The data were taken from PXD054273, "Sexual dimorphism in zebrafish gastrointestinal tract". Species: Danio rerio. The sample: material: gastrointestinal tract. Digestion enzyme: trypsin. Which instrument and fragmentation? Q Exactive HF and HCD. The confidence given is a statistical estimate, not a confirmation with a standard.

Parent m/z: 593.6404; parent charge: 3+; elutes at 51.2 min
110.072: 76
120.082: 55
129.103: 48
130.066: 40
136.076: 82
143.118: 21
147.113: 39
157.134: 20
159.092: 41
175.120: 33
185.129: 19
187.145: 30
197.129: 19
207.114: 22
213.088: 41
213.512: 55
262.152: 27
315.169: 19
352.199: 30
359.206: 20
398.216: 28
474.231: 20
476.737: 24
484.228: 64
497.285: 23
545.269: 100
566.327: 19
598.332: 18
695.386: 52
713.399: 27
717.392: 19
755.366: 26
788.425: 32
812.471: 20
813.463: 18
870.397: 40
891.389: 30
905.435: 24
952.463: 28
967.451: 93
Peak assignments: 110.072: immonium H, 120.082: immonium F, 129.103: y1-H2O, 147.113: y1, 187.145: a2, 197.129: b2-H2O, 213.088: internal-PD, 352.199: b3, 398.216: y4, 484.228: y9++, 497.285: y5, 566.327: b5, 695.386: b6-H2O, 713.399: b6, 755.366: y7, 812.471: b7, 870.397: y8, 967.451: y9
Peptide: TIHLTFVPDEEVGGHK, very strong, 99%
Precursor mass error: -0.3 ppm
Matched intensity: 51%
Backbone bonds with an ion: 9 of 15
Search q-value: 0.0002
Species: Danio rerio
Precursor neutral mass: 1777.899 Da
Stretches of unproven order: T1-H3, L4-T5, G13-H15